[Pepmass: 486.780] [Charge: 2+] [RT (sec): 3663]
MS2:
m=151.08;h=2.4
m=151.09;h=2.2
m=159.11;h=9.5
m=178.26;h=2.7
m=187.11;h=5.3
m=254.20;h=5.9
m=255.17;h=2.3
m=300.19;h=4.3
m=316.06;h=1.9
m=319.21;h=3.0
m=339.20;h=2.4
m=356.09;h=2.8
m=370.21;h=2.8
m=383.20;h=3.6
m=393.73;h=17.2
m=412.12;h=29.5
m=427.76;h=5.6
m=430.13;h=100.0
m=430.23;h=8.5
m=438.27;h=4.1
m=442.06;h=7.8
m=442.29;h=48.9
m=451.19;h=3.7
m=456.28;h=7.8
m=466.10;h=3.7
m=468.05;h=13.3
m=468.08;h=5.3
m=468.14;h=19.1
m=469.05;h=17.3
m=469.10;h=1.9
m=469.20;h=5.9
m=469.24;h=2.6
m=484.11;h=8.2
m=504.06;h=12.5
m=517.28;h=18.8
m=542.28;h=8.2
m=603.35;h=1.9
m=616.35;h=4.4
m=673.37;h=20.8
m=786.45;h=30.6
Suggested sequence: SVIGVFITH
Certainty: confident
Calculated mass: 971.5440 Da
Intensity explained: 28%
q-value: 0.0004
Protein: Sodium/potassium/calcium exchanger 4 (SLC24A4, Q8NFF2)
Taxon: Homo sapiens
Neutral mass: 971.545 Da
Peak assignments:
370.21,y(3)
517.28,y(4)
616.35,y(5)
673.37,y(6)
786.45,y(7)
393.73,y(7)²⁺
187.11,b(2)
300.19,b(3)
456.28,b(5)
603.35,b(6)
339.20,b(4)-H2O
438.27,b(5)-H2O
159.11,a(2)

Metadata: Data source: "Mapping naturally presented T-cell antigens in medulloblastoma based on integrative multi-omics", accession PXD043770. The analysed material came from Homo sapiens. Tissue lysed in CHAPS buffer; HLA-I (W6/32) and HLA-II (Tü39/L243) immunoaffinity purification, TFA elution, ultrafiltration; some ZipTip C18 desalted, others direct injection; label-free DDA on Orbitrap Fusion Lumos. Sample details: material: brain tumor tissue; clinical group: medulloblastoma; extract: HLA class I immunoprecipitation (W6/32). The experiment did not involve protease digestion of the sample. Note that the data were acquired on Orbitrap Fusion Lumos with CID fragmentation.